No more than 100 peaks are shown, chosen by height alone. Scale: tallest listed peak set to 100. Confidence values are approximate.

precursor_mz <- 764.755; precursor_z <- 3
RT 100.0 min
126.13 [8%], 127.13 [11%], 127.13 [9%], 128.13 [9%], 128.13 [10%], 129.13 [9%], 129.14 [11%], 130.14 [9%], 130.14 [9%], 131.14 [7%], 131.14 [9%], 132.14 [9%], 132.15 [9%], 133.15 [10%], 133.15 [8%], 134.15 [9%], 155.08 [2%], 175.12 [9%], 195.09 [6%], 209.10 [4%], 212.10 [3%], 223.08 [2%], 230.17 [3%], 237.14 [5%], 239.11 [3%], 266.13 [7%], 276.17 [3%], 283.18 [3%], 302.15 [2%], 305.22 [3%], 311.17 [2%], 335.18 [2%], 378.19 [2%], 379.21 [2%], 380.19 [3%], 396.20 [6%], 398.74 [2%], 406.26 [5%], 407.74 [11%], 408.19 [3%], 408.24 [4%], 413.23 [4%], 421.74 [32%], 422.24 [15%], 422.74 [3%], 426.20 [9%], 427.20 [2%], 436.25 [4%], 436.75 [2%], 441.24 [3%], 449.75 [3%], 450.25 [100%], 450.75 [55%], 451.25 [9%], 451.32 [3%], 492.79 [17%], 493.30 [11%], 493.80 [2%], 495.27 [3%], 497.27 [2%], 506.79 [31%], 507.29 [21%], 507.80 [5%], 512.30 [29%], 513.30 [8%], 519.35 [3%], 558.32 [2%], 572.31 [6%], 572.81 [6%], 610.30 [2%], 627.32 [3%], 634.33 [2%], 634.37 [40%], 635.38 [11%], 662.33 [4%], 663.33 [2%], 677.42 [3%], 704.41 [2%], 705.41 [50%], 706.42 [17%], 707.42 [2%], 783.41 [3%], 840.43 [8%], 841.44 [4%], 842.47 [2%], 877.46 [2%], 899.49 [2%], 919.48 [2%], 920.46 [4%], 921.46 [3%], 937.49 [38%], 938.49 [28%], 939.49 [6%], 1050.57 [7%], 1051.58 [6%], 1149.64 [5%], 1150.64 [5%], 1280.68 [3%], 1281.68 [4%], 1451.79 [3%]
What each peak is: 175.12 -> y1+, 276.17 -> y2+, 413.23 -> y3+, 512.30 -> y4+, 627.32 -> y5+, 783.41 -> y7+, 840.43 -> y8+, 937.49 -> y9+, 1050.57 -> y10+, 1149.64 -> y11+, 1280.68 -> y12+, 406.26 -> b1+, 519.35 -> b2+, 634.37 -> b3+, 705.41 -> b4+, 842.47 -> b5+, 421.74 -> b5++, 899.49 -> b6+, 450.25 -> b6++, 506.79 -> b7++, 572.31 -> b8++, 396.20 -> y3-NH3+, 495.27 -> y4-NH3+, 610.30 -> y5-NH3+, 919.48 -> y9-H2O+, 920.46 -> y9-NH3+, 441.24 -> b6-H2O++, 677.42 -> a4+, 155.08 -> internal PG, 195.09 -> internal HG, 209.10 -> internal AH, 212.10 -> internal PGG, 237.14 -> internal VH, 239.11 -> internal HT, 266.13 -> internal AHG, 302.15 -> internal GLM, 311.17 -> internal PGGV, 379.21 -> internal AHGL, 426.20 -> internal PGGVD, 305.22 -> whole tag, 126.13 -> reporter ion, 127.13 -> reporter ion, 127.13 -> reporter ion, 128.13 -> reporter ion, 128.13 -> reporter ion, 129.13 -> reporter ion, 129.14 -> reporter ion, 130.14 -> reporter ion, 130.14 -> reporter ion, 131.14 -> reporter ion, 131.14 -> reporter ion, 132.14 -> reporter ion, 132.15 -> reporter ion, 133.15 -> reporter ion, 133.15 -> reporter ion, 134.15 -> reporter ion, 422.24 -> b5++ isotope, 422.74 -> b5++ 2nd isotope, 427.20 -> internal PGGVD isotope, 450.75 -> b6++ isotope, 451.25 -> b6++ 2nd isotope, 507.29 -> b7++ isotope, 507.80 -> b7++ 2nd isotope, 513.30 -> y4+ isotope, 572.81 -> b8++ isotope, 635.38 -> b3+ isotope, 706.42 -> b4+ isotope, 707.42 -> b4+ 2nd isotope, 841.44 -> y8+ isotope, 921.46 -> y9-NH3+ isotope, 938.49 -> y9+ isotope, 939.49 -> y9+ 2nd isotope, 1051.58 -> y10+ isotope, 1150.64 -> y11+ isotope, 1281.68 -> y12+ isotope
Proposed sequence: (tmtpro)-TIDAHGLMVLPGGVDVHTR [99%]
Formula: C94[13C]7H167N27[15N]2O29S; Theoretical neutral mass: 2291.2381 Da; Matched intensity: 89%; Bonds covered: 17 of 18; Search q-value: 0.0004; Organism: Rattus norvegicus; Measured neutral mass: 2291.243 Da; Order not fixed by the main ion series: G13-V14

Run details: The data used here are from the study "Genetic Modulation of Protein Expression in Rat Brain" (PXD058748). organism=Rattus norvegicus. Experimental condition: material: whole brain. The proteins had been digested by trypsin. The mass spectrometer used was Orbitrap Fusion, with HCD as the fragmentation method.